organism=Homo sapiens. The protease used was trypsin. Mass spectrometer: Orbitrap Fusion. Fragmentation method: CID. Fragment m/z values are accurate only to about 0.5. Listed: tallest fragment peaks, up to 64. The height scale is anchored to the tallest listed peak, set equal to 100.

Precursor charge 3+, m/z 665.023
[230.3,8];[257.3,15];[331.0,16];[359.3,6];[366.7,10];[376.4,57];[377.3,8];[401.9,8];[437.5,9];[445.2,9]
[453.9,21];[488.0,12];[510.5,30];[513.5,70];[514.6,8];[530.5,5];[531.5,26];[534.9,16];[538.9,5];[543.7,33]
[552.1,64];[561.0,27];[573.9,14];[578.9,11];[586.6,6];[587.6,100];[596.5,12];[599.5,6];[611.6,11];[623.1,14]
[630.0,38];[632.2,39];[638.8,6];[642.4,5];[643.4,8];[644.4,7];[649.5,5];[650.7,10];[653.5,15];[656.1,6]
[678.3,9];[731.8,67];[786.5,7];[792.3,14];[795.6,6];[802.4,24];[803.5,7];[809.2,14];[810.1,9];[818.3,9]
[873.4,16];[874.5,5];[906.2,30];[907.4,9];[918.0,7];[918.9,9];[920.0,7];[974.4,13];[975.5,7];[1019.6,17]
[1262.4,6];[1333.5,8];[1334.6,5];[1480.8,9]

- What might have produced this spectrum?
  1. (+229.16)-EGDFNNLTAAAFHK(+229.16): almost certain

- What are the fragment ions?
  376.4 y1 | 513.5 y2 | 257.3 y2^2 | 802.4 y5 | 401.9 y5^2 | 873.4 y6 | 437.5 y6^2 | 974.4 y7 | 488.0 y7^2 | 731.8 y11^2 | 818.3 y13^2 | 678.3 b4 | 792.3 b5 | 906.2 b6 | 453.9 b6^2 | 1019.6 b7 | 510.5 b7^2 | 561.0 b8^2 | 596.5 b9^2 | 1262.4 b10 | 632.2 b10^2 | 1333.5 b11 | 1480.8 b12 | 642.4 y3-18 | 643.4 y3-17 | 649.5 y10-18^2 | 552.1 b8-18^2 | 587.6 b9-18^2 | 809.2 b13^2 or y13-18^2 | 377.3 y1 13C | 514.6 y2 13C | 803.5 y5 13C | 874.5 y6 13C | 907.4 b6 13C | 975.5 y7 13C | 1334.6 b11 13C

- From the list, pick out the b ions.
  b4, b5, b6, b7, b8, b9, b10, b11 and b12.